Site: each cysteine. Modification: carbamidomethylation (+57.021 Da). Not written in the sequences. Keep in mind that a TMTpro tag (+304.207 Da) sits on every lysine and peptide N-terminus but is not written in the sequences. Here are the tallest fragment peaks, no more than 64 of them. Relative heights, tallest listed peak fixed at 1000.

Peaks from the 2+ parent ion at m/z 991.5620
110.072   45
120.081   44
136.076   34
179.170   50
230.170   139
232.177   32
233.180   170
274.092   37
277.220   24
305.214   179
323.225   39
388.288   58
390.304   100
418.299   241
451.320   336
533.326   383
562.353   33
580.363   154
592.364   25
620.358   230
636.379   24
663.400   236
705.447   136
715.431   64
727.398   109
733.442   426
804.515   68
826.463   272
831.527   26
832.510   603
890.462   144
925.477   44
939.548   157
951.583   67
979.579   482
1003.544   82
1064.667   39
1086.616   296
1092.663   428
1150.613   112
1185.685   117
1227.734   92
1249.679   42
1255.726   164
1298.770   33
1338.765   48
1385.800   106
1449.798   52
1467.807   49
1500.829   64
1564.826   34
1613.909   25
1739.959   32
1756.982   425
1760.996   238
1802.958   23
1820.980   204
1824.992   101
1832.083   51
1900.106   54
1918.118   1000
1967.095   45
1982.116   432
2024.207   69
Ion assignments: imm. F = 120.081, imm. Y = 136.076, tag ion = 305.214, a1 = 390.304, b1 = 418.299, y1 = 451.320, b2 = 533.326, y2-H2O = 562.353, y2 = 580.363, a3 = 592.364, b3 = 620.358, y3-CH4SO = 663.400, a4 = 705.447, b4-H2O = 715.431, y3 = 727.398, b4 = 733.442, a5 = 804.515, y4-CH4SO = 826.463, b5 = 832.510, y4 = 890.462, y5-CH4SO = 939.548, a6 = 951.583, b6 = 979.579, y5 = 1003.544, a7 = 1064.667, y6-CH4SO = 1086.616, b7 = 1092.663, y6 = 1150.613, y7-CH4SO = 1185.685, a8 = 1227.734, y7 = 1249.679, b8 = 1255.726, y8-CH4SO = 1298.770, b9-CH4SO = 1338.765, y9-CH4SO = 1385.800, y9 = 1449.798, b10-CH4SO = 1467.807, y10-CH4SO = 1500.829, y10 = 1564.826, parent = 1982.116
Matches:
1. LDSLVFLYM[Oxidation]EK: 99%
PTMs: oxidation on M9
Theoretical neutral mass: 1981.1091 Da
Mass error: +0.2 ppm
Share of listed intensity explained: 69%
Cleavages seen: 10 of 10
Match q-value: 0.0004
From protein: Prolargin isoform X1 (PRELP, A0A9F5ITW7)
Protein positions: 174-184
Organism: Python bivittatus
Neutral mass: 1981.109 Da
Stretches of unproven order: none

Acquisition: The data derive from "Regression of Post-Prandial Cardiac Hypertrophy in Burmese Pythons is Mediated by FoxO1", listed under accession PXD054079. Organism of origin: Python bivittatus. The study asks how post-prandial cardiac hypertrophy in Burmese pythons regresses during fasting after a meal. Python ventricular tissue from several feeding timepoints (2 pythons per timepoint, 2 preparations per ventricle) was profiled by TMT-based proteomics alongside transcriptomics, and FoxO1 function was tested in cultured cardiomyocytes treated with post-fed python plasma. Experimental condition: material: heart ventricle tissue; mixed: pooled feeding timepoints (TMT multiplex). For digestion, trypsin was used. Measurements were performed with Q Exactive HF-X as the instrument. The peak lists were processed by MaxQuant, which moves fragments of known charge to their 1+ m/z.